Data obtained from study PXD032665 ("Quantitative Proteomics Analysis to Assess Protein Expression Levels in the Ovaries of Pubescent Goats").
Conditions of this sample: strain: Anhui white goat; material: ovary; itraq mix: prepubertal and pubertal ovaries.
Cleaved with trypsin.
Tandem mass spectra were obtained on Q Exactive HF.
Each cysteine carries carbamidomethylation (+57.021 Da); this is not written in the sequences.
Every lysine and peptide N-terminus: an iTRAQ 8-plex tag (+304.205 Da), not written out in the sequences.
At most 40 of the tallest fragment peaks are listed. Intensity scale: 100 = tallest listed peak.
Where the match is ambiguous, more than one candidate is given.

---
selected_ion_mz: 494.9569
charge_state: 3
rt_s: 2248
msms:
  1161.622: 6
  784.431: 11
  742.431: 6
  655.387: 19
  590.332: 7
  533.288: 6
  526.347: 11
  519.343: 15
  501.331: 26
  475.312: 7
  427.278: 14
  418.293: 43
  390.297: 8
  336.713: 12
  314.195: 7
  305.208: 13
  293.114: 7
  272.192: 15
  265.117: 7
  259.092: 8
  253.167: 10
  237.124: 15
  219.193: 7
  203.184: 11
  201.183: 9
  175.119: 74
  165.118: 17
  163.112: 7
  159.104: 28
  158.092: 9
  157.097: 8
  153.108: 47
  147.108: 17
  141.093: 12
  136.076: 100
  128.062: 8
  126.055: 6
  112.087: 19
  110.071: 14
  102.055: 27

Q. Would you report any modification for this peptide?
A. None.

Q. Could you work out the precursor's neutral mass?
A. 1481.849 Da, found by subtracting 1.00728 from the m/z and multiplying the difference by 3.

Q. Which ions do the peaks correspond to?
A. 102.055 (imm E); 112.087 (imm R-NH3); 136.076 (imm Y); 158.092 (y1-NH3); 175.119 (y1); 237.124 (TY-CO internal); 259.092 (EE internal); 265.117 (TY internal); 272.192 (y4^2); 293.114 (YE internal); 314.195 (y2-NH3); 336.713 (y5^2); 390.297 (a1); 418.293 (b1); 427.278 (y3-NH3); 501.331 (b2-H2O); 519.343 (b2); 526.347 (y4-NH3); 533.288 (y8^2); 655.387 (y5-NH3); 784.431 (y6-NH3)

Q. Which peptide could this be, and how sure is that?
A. LTYEEVLRR, 99%